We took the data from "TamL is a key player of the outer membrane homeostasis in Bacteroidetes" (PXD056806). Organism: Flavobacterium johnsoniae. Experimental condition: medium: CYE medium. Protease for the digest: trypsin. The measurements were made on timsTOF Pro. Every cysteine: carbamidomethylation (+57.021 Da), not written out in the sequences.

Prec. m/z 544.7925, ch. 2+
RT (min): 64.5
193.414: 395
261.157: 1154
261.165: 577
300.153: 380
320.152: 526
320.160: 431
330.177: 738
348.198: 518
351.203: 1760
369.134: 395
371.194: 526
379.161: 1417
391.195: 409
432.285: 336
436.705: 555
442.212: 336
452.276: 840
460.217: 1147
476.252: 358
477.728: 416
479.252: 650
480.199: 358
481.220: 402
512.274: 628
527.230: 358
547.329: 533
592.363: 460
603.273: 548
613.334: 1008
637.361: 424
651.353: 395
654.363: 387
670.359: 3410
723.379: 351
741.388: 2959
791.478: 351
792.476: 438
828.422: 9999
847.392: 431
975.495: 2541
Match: LFSAGYVFGK
Conf.: 99%
Modified residues: none
Elemental formula: C54H77N11O13
Theoretical neutral mass: 1087.5702 Da
Precursor error: +0.2 ppm
Intensity explained: 70%
Backbone bonds with an ion: 6 of 9
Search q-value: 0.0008
From protein: Type IX secretion system membrane protein, PorP/SprF family (SAMN05444388_101236, A0A1M5G4C5)
Location: 198-207
Species: Flavobacterium johnsoniae
Precursor neutral mass: 1087.570 Da
Peptide ends: one end was not made by the enzyme
Peak labels:
193.414: 395 ?
261.157: 1154 b(2)
261.165: 577 ?
300.153: 380 ?
320.152: 526 ?
320.160: 431 internal GYV
330.177: 738 b(3)-H2O
348.198: 518 b(3)
351.203: 1760 y(3)
369.134: 395 ?
371.194: 526 y(7) 2+
379.161: 1417 internal SAGY
391.195: 409 internal AGYV
432.285: 336 ?
436.705: 555 ?
442.212: 336 ?
452.276: 840 ?
460.217: 1147 ?
476.252: 358 b(5)
477.728: 416 ?
479.252: 650 y(9)-H2O 2+
480.199: 358 ?
481.220: 402 ?
512.274: 628 ?
527.230: 358 ?
547.329: 533 ?
592.363: 460 ?
603.273: 548 ?
613.334: 1008 y(5)
637.361: 424 ?
651.353: 395 ?
654.363: 387 ?
670.359: 3410 y(6)
723.379: 351 ?
741.388: 2959 y(7)
791.478: 351 ?
792.476: 438 ?
828.422: 9999 y(8)
847.392: 431 ?
975.495: 2541 y(9)